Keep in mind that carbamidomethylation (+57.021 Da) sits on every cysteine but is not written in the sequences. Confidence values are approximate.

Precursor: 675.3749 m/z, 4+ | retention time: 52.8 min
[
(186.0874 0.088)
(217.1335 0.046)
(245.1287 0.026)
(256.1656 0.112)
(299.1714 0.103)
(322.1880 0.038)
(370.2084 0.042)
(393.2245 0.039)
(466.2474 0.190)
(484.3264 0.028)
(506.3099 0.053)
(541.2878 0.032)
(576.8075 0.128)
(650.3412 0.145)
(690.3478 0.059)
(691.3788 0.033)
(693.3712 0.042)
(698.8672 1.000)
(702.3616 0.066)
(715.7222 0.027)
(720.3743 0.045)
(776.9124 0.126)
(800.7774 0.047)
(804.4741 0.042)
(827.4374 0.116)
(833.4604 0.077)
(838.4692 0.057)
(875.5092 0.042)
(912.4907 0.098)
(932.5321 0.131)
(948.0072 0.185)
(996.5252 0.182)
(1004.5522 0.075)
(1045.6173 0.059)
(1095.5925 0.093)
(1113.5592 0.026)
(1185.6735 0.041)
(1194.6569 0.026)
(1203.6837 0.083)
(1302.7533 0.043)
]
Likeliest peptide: NALAIAHIAGITGVPFASGCHRPLVR
Estimated probability: 99%
PTMs: only the fixed ones
Formula: C120H196N38O31S
Error: +2.1 ppm
Explained intensity: 81%
Backbone bonds with an ion: 16 of 25
Source protein: Ribonucleoside hydrolase (rihB, A0A6L9JLJ7)
Location: 49-74
Neutral mass: 2697.470 Da
Order not fixed by the main ion series: N1-A2, I5-A6, S18-R22, P23-R26
Fragment annotation: y4 484.3264, y9++ 541.2878, y10++ 576.8075, y11++ 650.3412, y12++ 698.8672, y12+++ 466.2474, y14++ 776.9124, y15++ 827.4374, y17++ 912.4907, y18++ 948.0072, y19++ 1004.5522, y20+++ 715.7222, y23+++ 800.7774, y24+++ 838.4692, b2 186.0874, b3 299.1714, b4 370.2084, b8 804.4741, b9 875.5092, b10 932.5321, b11 1045.6173, b13 1203.6837, b14 1302.7533, y12-NH3++ 690.3478, b13-H2O 1185.6735, int(PF-CO) 217.1335, int(PF) 245.1287, int(IAH) 322.1880, int(AIAH) 393.2245
Probably mixed in: GVVVYLETTIEK/2 at m/z 675.88, with b3 256.1656, y6 720.3743, y7 833.4604, y8 996.5252, y9 1095.5925, y10 1194.6569

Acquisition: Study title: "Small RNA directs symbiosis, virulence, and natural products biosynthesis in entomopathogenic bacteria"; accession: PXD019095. The sample is from Photorhabdus laumondii. Digestion was done with trypsin. Spectra from Q Exactive.